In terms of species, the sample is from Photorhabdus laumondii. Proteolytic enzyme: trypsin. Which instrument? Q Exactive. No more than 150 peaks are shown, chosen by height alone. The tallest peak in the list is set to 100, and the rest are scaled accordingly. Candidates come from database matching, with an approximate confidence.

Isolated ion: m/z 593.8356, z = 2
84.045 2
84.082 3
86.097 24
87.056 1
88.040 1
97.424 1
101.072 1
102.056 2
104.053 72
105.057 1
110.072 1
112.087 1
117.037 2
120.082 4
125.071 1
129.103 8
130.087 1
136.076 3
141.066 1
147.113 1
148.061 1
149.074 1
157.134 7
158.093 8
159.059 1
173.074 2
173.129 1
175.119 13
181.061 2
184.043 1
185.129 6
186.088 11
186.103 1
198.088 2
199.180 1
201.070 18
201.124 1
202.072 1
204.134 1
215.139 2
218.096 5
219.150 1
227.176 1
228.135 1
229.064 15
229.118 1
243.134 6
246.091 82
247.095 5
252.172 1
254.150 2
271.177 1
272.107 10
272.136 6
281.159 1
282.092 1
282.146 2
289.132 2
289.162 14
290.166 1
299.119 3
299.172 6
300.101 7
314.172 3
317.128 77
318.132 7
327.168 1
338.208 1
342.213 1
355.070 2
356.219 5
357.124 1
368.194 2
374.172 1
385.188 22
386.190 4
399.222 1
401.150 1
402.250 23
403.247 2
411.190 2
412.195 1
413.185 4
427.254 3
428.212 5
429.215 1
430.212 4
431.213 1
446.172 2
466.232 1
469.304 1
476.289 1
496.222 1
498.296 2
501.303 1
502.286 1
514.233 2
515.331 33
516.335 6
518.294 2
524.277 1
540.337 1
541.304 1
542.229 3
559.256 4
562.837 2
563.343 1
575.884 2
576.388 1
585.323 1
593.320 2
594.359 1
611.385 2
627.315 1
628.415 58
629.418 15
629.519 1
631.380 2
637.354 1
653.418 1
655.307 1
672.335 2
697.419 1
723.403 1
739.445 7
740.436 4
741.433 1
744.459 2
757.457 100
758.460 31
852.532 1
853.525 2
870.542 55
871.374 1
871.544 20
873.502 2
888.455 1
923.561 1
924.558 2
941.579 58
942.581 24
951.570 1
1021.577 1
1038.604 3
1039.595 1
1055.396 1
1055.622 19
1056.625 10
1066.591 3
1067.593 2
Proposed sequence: MNALELLLNR
Confidence: firm, 99%
Other candidates: none in contention
Modified residues: none | Formula: C51H91N15O15S | Share of listed intensity explained: 86% | Backbone bonds with an ion: 9 of 9 | Organism: Photorhabdus laumondii | Neutral mass: 1185.657 Da | Order not fixed by the main ion series: none
Annotated peaks:
ion	m/z
y1 +R	175.119
y2 +N	289.162
y3 +L	402.250
y4 +L	515.331
y5 +L	628.415
y6 +E	757.457
y7 +L	870.542
y8 +A	941.579
y9 +N	1055.622
b2 +MN	246.091
b3 +A	317.128
b4 +L	430.212
b5 +E	559.256
b6 +L	672.335
y1-NH3	158.093
y2-NH3	272.136
y5-NH3	611.385
y6-H2O	739.445
y6-NH3	740.436
y7-H2O	852.532
y8-H2O	923.561
y8-NH3	924.558
y9-NH3	1038.604
b2-NH3	229.064
b3-H2O	299.119
b3-NH3	300.101
b4-NH3	413.185
b5-NH3	542.229
b6-NH3	655.307
a2	218.096
a3	289.132
p-NH3(2+)	585.323
internal AL-CO	157.134
internal AL	185.129
internal NA	186.088
internal LL-CO	199.180
internal LE-CO	215.139
internal LL	227.176
internal LN	228.135
internal LE	243.134
internal NAL	299.172
internal ALE	314.172
internal LEL-H2O	338.208
internal LEL	356.219
internal ALEL	427.254
internal NALE	428.212
internal LELL	469.304
immonium E-H2O	84.045
immonium L/I	86.097
immonium N	87.056
immonium E	102.056
immonium M	104.053
immonium R-NH3	112.087
immonium M iso1	105.057
b2 iso1	247.095
y2 iso1	290.166
b3 iso1	318.132
y3 iso1	403.247
internal NALE iso1	429.215
b4 iso1	431.213
y4 iso1	516.335
y5 iso1	629.418
y6-NH3 iso1	741.433
y6 iso1	758.460
y7 iso1	871.544
y8 iso1	942.581
y9-NH3 iso1	1039.595
y9 iso1	1056.625